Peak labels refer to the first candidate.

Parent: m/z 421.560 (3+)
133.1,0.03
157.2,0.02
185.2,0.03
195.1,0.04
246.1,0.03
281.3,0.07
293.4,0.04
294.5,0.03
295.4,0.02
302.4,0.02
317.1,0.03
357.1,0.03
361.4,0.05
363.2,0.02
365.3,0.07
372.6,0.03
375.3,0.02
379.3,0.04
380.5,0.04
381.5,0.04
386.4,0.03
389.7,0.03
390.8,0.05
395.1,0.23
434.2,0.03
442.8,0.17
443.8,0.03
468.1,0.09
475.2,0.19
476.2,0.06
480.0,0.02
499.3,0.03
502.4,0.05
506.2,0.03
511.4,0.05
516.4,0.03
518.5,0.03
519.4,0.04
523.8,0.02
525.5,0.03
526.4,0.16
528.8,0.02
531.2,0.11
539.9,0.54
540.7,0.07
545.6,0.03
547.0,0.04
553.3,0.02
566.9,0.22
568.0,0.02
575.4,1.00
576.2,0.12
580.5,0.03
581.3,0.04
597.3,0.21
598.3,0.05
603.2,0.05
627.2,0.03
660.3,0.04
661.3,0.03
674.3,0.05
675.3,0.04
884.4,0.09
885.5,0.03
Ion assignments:
* 475.2 = y3 +NE(cam)R
* 603.2 = y4 +Q
* 674.3 = y5 +A
* 884.4 = y7 +PL
* 539.9 = y9²⁺ +GH
* 575.4 = y10²⁺ +A
* 185.2 = b2 +IA
* 379.3 = b4 +GH
* 660.3 = b7 +PLA
* 395.1 = b8²⁺ +Q
* 442.8 = y7²⁺ or b9-H2O²⁺
* 531.2 = y9-NH3²⁺ or y9-H2O²⁺
* 885.5 = y7 13C
Plausible peptides:
- IAGHPLAQNE(cam)R	70%
Neutral mass: 1261.658 Da

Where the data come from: The biological source of the sample is Homo sapiens. Recorded for this sample: strain: RPE-1; material: cell lysate; extract: GFP nanotrap immunoprecipitation; silac channels: GFP (light), GFP-SNX3 (medium), GFP-SNX12 (heavy). Digestion enzyme: trypsin. Instrument: LTQ Orbitrap Velos, CID. Fragment masses are of low resolution, good to about 0.5 m/z.